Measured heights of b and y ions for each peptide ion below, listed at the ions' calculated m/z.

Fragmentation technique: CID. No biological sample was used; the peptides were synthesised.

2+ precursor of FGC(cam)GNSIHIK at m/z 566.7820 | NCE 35
205.10,5 <b2>
260.20,16 <y2>
365.13,25 <b3>
384.72,2 <y7 2+>
397.26,35 <y3>
422.15,3 <b4>
437.19,4 <b8 2+>
464.74,100 <y8 2+>
493.25,53 <y9 2+>
510.34,17 <y4>
536.19,10 <b5>
597.37,23 <y5>
623.22,3 <b6>
711.41,17 <y6>
736.31,4 <b7>
768.44,69 <y7>
873.37,36 <b8>
928.47,16 <y8>
985.49,13 <y9>
986.45,43 <b9>

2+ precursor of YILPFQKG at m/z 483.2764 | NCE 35
204.13,4 <y2>
277.15,64 <b2>
345.20,14 <y6 2+>
390.24,34 <b3>
401.74,2 <y7 2+>
445.76,3 <b7 2+>
576.31,81 <y5>
634.36,1 <b5>
689.40,100 <y6>
762.42,6 <b6>
802.48,2 <y7>

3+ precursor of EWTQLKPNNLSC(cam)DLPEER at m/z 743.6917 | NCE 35
265.63,2 <y4 2+>
304.16,6 <y2>
316.13,4 <b2>
322.17,2 <y5 2+>
417.18,2 <b3>
433.20,2 <y3>
442.24,2 <b7 2+>
459.70,11 <y7 2+>
499.26,2 <b8 2+>
503.22,17 <y8 2+>
530.26,100 <y4>
545.24,2 <b4>
556.28,3 <b9 2+>
559.76,4 <y9 2+>
612.82,18 <b10 2+>
616.78,2 <y10 2+>
643.34,19 <y5>
656.34,6 <b11 2+>
658.32,14 <b5>
673.80,2 <y11 2+>
722.33,29 <y12 2+>
736.35,6 <b12 2+>
758.37,24 <y6>
786.41,56 <b6>
793.87,8 <b13 2+>
842.92,15 <y14 2+>
850.41,15 <b14 2+>
898.94,4 <b15 2+>
906.95,10 <y15 2+>
918.40,41 <y7>
957.47,38 <y16 2+>
963.46,2 <b16 2+>
997.51,2 <b8>
1005.43,72 <y8>
1027.98,2 <b17 2+>
1111.55,1 <b9>
1118.51,2 <y9>
1224.64,3 <b10>
1311.67,2 <b11>
1571.75,2 <y13>

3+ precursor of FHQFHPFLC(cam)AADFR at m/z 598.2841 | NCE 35
175.12,2 <y1>
285.13,34 <b2>
322.19,95 <y2>
349.16,1 <b5 2+>
370.16,2 <y6 2+>
397.69,4 <b6 2+>
413.19,11 <b3>
437.21,2 <y3>
471.22,14 <b7 2+>
508.25,6 <y4>
527.77,24 <b8 2+>
548.77,46 <y9 2+>
560.26,3 <b4>
579.29,13 <y5>
607.78,12 <b9 2+>
617.30,6 <y10 2+>
643.30,12 <b10 2+>
678.82,5 <b11 2+>
690.83,13 <y11 2+>
697.32,38 <b5>
736.33,100 <b12 2+>
739.32,20 <y6>
754.86,31 <y12 2+>
809.87,6 <b13 2+>
823.39,3 <y13 2+>
852.40,22 <y7>
941.44,2 <b7>
999.47,3 <y8>
1054.53,5 <b8>
1096.52,11 <y9>

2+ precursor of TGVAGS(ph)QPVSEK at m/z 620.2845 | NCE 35
258.14,61 <b3>
276.16,8 <y2>
329.18,33 <b4>
344.19,1 <y6 2+>
363.19,80 <y3>
386.20,7 <b5>
427.69,5 <y7 2+>
456.20,3 <y8 2+>
462.26,5 <y4>
491.72,14 <y9 2+>
541.25,43 <y10 2+>
553.20,7 <b6>
559.31,100 <y5>
569.76,12 <y11 2+>
681.26,7 <b7>
687.37,19 <y6>
854.37,22 <y7>
877.38,17 <b9>
911.39,58 <y8>
964.41,6 <b10>
982.42,92 <y9>
1081.49,2 <y10>
1093.46,23 <b11>

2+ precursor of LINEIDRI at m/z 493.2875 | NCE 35
227.18,26 <b2>
341.22,6 <b3>
380.20,9 <y6 2+>
427.74,18 <b7 2+>
436.75,15 <y7 2+>
470.26,23 <b4>
516.31,7 <y4>
645.36,12 <y5>
759.40,100 <y6>
854.47,14 <b7>
872.48,5 <y7>

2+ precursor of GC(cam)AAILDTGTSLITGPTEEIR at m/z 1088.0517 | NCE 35
360.13,2 <b4>
417.25,3 <y3>
473.22,6 <b5>
546.29,2 <y4>
586.30,6 <b6>
701.33,4 <b7>
744.39,22 <y6>
801.41,79 <y7>
802.38,36 <b8>
859.40,3 <b9>
902.46,100 <y8>
908.49,2 <y17 2+>
944.01,2 <y18 2+>
960.45,6 <b10>
1015.54,49 <y9>
1047.48,6 <b11>
1128.63,20 <y10>
1160.56,11 <b12>
1215.66,22 <y11>
1273.65,26 <b13>
1316.71,11 <y12>
1373.73,23 <y13>
1374.69,35 <b14>
1431.71,6 <b15>
1474.77,15 <y14>
1589.80,17 <y15>
1702.89,13 <y16>
1758.86,2 <b18>
1815.97,2 <y17>
1887.90,2 <b19>